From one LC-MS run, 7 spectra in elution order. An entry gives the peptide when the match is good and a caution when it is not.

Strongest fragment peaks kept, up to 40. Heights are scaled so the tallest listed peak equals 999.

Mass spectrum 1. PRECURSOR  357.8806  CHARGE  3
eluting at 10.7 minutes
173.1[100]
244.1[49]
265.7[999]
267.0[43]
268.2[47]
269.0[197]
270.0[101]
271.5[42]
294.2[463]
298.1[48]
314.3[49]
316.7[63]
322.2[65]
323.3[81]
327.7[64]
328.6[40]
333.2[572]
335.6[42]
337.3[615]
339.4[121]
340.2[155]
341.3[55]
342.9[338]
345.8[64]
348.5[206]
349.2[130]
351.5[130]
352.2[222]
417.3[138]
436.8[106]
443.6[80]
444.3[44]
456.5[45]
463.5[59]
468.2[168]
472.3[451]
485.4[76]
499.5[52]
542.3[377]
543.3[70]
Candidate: no confident match

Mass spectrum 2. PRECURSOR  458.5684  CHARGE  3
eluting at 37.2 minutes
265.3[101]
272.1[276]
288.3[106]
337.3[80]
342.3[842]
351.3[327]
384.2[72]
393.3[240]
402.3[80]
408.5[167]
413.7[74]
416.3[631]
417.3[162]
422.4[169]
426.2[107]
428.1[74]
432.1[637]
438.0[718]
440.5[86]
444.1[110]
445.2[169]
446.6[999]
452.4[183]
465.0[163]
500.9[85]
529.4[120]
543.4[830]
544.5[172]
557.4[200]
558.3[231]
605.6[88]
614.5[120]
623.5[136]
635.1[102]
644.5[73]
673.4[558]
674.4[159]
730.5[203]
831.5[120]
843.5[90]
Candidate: none found

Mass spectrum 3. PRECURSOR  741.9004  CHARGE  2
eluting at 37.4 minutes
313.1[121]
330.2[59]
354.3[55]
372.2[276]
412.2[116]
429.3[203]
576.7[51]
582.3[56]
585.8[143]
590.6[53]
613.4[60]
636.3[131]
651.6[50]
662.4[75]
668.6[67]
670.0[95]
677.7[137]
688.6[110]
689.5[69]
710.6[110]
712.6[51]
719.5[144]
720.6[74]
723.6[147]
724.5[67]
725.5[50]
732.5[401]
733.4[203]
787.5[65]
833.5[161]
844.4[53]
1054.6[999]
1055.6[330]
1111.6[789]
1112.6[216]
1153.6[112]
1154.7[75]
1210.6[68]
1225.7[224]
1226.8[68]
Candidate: (cam)-SGKVPAVVYGYGTK
Assignment confidence: unlikely
Other candidates: nothing close
Ions assigned: b3-NH3 313.1 | b3 330.2 | b4-NH3 412.2 | b4 429.3 | a7 668.6 | y13++ 670.0 | y6 688.6 | precursor-H2O++ 732.5 | y7 787.5 | y10 1054.6 | y10 isotope 1055.6 | y11 1153.6 | y11 isotope 1154.7

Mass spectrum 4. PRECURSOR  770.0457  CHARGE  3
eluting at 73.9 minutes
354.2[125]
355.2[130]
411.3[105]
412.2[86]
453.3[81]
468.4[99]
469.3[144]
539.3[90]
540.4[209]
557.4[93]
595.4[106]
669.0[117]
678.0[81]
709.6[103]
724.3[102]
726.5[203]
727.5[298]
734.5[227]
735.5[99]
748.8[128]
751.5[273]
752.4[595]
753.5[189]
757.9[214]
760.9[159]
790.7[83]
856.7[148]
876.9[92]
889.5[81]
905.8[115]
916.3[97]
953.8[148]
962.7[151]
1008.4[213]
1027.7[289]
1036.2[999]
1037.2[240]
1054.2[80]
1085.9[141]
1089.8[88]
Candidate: HVFLVIEDENHNHSDAVFGK picked at isotope +1
Assignment confidence: probable
Other candidates: nothing close
Explained intensity: 28%; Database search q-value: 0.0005; Protein: Uncharacterized protein (NWMN_1923, A0A0H3KHS8); Residues: 10-29
Ions assigned: b6++ 355.2 | y12++ 678.0 | b6 709.6 | b12++ or y19+++ 724.3 | y15++ 856.7 | y16++ 905.8 | y17++ 962.7 | y18++ 1036.2 | y19++ 1085.9

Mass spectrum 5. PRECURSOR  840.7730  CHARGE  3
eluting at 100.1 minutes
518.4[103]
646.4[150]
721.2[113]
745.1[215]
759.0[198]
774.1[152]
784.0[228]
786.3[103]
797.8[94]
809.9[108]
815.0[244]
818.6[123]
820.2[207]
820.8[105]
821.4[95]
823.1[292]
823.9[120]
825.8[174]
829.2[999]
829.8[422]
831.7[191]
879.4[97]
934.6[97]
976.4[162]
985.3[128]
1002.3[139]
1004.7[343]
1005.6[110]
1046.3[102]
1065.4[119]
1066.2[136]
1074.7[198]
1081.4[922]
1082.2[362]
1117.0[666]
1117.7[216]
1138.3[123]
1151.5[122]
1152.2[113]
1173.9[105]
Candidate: (cam)-RTFVEGSAVPSLFGIQQGASGQAR
Assignment confidence: possible
Other candidates: nothing close
Ions assigned: y5 518.4 | y7 646.4 | y15++ 759.0 | b15++ 809.9 | b19++ 1002.3 | b9 1004.7 | b9 isotope 1005.6 | b22++ 1138.3 | b23++ 1173.9

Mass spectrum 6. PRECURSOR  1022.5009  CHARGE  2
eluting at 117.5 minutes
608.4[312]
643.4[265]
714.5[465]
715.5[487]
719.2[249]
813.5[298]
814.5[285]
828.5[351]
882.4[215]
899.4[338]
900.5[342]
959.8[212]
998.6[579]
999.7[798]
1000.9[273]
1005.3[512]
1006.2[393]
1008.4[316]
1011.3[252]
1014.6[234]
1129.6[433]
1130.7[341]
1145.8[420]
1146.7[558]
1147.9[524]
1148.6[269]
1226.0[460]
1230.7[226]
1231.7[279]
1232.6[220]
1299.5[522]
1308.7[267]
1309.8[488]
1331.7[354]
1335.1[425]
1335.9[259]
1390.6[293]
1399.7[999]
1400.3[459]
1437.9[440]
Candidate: (cam)-YSDNAQYFGQVAQNLIR
Assignment confidence: unlikely
Other candidates: nothing close
Ions assigned: b5 608.4 | y5 643.4 | y6 714.5 | y12++ 719.2 | y7 813.5 | b7-NH3 882.4 | b7 899.4 | y9 998.6 | y10 1145.8 | b10 1231.7 | b10 isotope 1232.6 | y11 1308.7

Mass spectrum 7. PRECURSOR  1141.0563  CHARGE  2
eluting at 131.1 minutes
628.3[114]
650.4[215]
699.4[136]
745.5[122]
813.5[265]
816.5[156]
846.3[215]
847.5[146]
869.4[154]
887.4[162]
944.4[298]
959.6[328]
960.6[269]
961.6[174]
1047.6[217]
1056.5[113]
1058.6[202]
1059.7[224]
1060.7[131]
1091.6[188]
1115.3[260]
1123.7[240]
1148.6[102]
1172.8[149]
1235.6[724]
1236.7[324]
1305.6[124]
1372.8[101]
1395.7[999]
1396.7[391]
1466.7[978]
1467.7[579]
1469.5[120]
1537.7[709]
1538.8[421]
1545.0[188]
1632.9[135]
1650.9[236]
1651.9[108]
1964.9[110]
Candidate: QDMSQFGDSLLVIN(deam)DEEIVK
Assignment confidence: possible
Other candidates: nothing close
Ions assigned: y9 1059.7 | y9 isotope 1060.7 | b10-H2O 1091.6 | y10 1172.8 | y12 1372.8 | y14 1545.0

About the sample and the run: Organism of origin: Staphylococcus aureus subsp. aureus str. Newman. Proteolysis was carried out with trypsin. Ion dissociation was performed by CID. Fragment tolerance: 0.5 m/z.